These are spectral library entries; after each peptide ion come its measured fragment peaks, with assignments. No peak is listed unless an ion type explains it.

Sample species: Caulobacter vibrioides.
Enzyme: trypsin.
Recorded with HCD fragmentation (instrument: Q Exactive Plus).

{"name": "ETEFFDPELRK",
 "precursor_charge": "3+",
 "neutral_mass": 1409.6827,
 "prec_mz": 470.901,
 "ions": [[904.486, 5, "y7"], [757.421, 13, "y6"], [642.392, 59, "y5"], [625.373, 1, "y5-17"], [624.379, 1, "y5-18"], [581.800, 2, "y9-18^2+"], [545.342, 10, "y4"], [526.278, 4, "y8^2+"], [496.287, 2, "int(PELR)"], [452.746, 6, "y7^2+"], [416.298, 15, "y3"], [410.171, 5, "int(FFD)"], [379.213, 11, "y6^2+"], [342.128, 5, "b3-18"], [321.700, 67, "y5^2+"], [313.188, 1, "y5-17^2+"], [303.212, 3, "y2"], [295.146, 4, "int(FF)"], [277.117, 6, "int(EF)"], [267.149, 18, "int(FF-28)"], [263.102, 12, "int(FD)"], [259.108, 3, "int(EF-18)"], [249.123, 13, "int(EF-28)"], [235.107, 9, "int(FD-28)"], [231.096, 3, "b2"], [227.103, 5, "int(PE)"], [213.087, 15, "b2-18"], [203.103, 6, "a2"], [199.108, 4, "int(PE-28)"], [147.113, 4, "y1"], [130.086, 2, "y1-17"], [129.102, 16, "y1-18"], [120.081, 100, "imm F"], [102.055, 31, "a1"]]}
ID confidence: 0.99

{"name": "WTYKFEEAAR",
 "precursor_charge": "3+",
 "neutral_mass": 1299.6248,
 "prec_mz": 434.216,
 "ions": [[850.440, 12, "y7"], [722.345, 52, "y6"], [575.278, 27, "y5"], [562.262, 1, "b4-17"], [557.779, 1, "y9^2+"], [557.265, 5, "y5-18"], [555.249, 2, "b9-17^2+"], [540.284, 2, "int(TYKF)"], [477.196, 1, "int(FEEA)"], [446.236, 26, "y4"], [428.225, 4, "y4-18"], [425.723, 18, "y7^2+"], [417.211, 4, "y7-17^2+"], [317.193, 24, "y3"], [300.168, 2, "y3-17"], [260.139, 2, "a2"], [246.156, 12, "y2"], [229.129, 6, "y2-17"], [175.119, 29, "y1"], [159.092, 97, "imm W"], [158.093, 11, "y1-17"], [136.076, 15, "imm Y"], [120.081, 100, "imm F"], [112.087, 6, "imm R-17"], [102.055, 15, "imm E"], [84.081, 41, "imm K-17"], [84.045, 15, "imm E-18"], [74.061, 15, "imm T"]]}
ID confidence: 0.99

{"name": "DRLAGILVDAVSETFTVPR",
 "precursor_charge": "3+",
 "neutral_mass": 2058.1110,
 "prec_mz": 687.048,
 "ions": [[1024.583, 89, "b10"], [953.541, 42, "b9"], [936.482, 100, "y8"], [849.444, 40, "y7"], [739.445, 92, "b7"], [720.402, 45, "y6"], [626.363, 100, "b6"], [619.360, 29, "y5"], [472.290, 51, "y4"], [272.172, 51, "y2"]]}
ID confidence: 0.99